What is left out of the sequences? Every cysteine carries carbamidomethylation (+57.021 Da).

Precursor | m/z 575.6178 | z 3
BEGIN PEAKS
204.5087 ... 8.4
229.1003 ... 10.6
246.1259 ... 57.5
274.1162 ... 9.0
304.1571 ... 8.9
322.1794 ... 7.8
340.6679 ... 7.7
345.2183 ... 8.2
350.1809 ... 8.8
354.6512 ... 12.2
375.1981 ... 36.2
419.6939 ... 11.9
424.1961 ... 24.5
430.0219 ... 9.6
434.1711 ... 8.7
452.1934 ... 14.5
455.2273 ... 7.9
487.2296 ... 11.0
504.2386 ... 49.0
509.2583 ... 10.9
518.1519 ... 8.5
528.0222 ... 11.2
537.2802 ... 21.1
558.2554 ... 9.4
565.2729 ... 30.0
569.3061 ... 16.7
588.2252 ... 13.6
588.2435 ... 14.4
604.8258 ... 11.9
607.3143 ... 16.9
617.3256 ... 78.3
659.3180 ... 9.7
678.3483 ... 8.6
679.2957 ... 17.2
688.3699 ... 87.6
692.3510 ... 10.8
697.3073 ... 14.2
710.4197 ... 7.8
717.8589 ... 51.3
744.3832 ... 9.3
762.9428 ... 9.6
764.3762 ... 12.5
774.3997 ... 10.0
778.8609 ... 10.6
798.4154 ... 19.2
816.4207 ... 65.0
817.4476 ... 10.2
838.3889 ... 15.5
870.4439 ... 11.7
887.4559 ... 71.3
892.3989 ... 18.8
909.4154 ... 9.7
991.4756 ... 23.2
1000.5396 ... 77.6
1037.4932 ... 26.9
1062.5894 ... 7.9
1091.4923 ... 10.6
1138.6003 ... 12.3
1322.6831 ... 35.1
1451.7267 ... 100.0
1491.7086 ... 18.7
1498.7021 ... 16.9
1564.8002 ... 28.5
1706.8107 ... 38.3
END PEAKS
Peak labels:
y2	304.16
y3	375.20
y4	504.24
y5	617.33
y6	688.37
y7	816.42
y8	887.46
y9	1000.54
y10++	569.31
y11++	604.83
y12	1322.68
y13	1451.73
y14	1564.80
b5	588.24
b7	838.39
b7++	419.69
b8	909.42
b9	1037.49
y7-H2O	798.42
y8-NH3	870.44
y13-NH3++	717.86
y14-NH3++	774.40
b8-NH3	892.40
b10-NH3	1091.49
a2	246.13
Likeliest peptide: CLENAHLAQALEAER
Posterior probability: 0.99
Monoisotopic mass: 1723.8312 Da
Protein: Myosin phosphatase Rho-interacting protein (MPRIP, Q6WCQ1)
Precursor neutral mass: 1723.832 Da

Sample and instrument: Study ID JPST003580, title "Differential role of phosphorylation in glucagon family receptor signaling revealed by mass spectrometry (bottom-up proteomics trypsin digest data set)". Taxon: Homo sapiens. The digesting enzyme was trypsin.